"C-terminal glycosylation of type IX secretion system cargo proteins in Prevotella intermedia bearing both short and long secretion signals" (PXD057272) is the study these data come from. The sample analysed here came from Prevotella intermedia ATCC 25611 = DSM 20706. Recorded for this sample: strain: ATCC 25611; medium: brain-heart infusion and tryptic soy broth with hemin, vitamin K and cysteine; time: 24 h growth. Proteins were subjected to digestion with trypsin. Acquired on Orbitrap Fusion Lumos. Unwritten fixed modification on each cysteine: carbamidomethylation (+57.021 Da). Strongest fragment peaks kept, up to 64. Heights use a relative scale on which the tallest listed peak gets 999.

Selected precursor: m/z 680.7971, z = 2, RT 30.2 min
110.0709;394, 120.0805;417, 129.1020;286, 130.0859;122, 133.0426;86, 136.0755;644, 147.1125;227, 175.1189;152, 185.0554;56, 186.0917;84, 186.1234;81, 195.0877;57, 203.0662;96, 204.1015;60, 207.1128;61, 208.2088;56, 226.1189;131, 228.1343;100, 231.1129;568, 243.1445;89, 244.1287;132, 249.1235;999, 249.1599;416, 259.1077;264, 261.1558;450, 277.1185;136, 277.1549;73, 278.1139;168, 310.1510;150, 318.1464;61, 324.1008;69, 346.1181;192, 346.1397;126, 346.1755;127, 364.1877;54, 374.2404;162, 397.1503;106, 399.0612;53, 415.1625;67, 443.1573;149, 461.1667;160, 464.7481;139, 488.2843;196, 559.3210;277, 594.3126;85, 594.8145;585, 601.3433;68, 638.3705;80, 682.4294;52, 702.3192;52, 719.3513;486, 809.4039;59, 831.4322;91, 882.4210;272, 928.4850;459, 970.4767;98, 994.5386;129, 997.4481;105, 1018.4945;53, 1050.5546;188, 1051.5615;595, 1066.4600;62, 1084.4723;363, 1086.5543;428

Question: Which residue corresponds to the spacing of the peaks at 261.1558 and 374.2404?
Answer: Measured gap 113.0846 versus residue mass 113.0841: a match to leucine or isoleucine (L/I).

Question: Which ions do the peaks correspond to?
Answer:
- y1, 147.1125
- y2, 261.1558
- y3, 374.2404
- y4, 488.2843
- y5, 559.3210
- y6, 719.3513
- y7, 882.4210
- y8, 997.4481
- y9, 1084.4723
- b2, 277.1185
- y1-H2O, 129.1020
- y1-NH3, 130.0859
- y2-H2O, 243.1445
- y2-NH3, 244.1287
- y6-NH3, 702.3192
- y9-H2O, 1066.4600
- b2-H2O, 259.1077
- b3-H2O, 346.1397
- b4-H2O, 461.1667
- a2, 249.1235
- internal SD-H2O, 185.0554
- internal SD, 203.0662
- internal NI, 228.1343
- internal YC, 324.1008
- internal CAN, 346.1181
- immonium F, 120.0805
- immonium C(cam), 133.0426
- immonium Y, 136.0755

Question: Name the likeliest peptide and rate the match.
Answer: EFSDYCANINK (0.99)

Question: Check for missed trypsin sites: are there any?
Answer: No missed cleavages.

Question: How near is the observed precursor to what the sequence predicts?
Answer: Error +2.3 ppm vs. calculated m/z 680.7955.

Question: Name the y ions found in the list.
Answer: y1, y2, y3, y4, y5, y6, y7, y8 and y9.